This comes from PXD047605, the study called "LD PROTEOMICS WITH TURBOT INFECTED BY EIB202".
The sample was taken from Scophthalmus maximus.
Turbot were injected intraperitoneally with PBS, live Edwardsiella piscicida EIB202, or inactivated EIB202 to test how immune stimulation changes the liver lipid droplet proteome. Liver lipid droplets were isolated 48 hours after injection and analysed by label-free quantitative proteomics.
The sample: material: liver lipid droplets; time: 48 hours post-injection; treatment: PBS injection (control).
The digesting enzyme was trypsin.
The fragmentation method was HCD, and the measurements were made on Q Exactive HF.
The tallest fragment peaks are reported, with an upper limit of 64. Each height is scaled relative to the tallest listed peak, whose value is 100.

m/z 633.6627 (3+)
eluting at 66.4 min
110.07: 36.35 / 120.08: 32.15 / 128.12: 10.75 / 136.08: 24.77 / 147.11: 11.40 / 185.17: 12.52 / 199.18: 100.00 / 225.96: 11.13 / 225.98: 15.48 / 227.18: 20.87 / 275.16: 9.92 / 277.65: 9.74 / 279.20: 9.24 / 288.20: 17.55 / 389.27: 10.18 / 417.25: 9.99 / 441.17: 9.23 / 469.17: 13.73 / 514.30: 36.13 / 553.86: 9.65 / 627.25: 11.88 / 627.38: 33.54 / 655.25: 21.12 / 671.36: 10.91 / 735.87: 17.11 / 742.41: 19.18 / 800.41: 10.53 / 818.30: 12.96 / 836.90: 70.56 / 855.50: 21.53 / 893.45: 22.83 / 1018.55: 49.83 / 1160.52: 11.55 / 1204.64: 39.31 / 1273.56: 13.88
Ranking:
  IISDEHWYLDLPELR | 99%
Mods: none | Calculated monoisotopic mass: 1897.9574 Da | Mass error: +4.7 ppm | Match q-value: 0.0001 | Measured neutral mass: 1897.966 Da | Order not shown by the fragments: S3-D4, L14-R15
Peak assignments:
110.07: 36.35 Imm-H / 120.08: 32.15 none / 128.12: 10.75 none / 136.08: 24.77 Imm-Y / 147.11: 11.40 none / 185.17: 12.52 none / 199.18: 100.00 a2 / 225.96: 11.13 none / 225.98: 15.48 none / 227.18: 20.87 b2 / 275.16: 9.92 none / 277.65: 9.74 none / 279.20: 9.24 none / 288.20: 17.55 y2 / 389.27: 10.18 none / 417.25: 9.99 y3 / 441.17: 9.23 none / 469.17: 13.73 internal-SDEH / 514.30: 36.13 y4 / 553.86: 9.65 none / 627.25: 11.88 none / 627.38: 33.54 y5 / 655.25: 21.12 none / 671.36: 10.91 y10^2 / 735.87: 17.11 y11^2 / 742.41: 19.18 y6 / 800.41: 10.53 none / 818.30: 12.96 none / 836.90: 70.56 y13^2 / 855.50: 21.53 y7 / 893.45: 22.83 y14^2 / 1018.55: 49.83 y8 / 1160.52: 11.55 none / 1204.64: 39.31 y9 / 1273.56: 13.88 none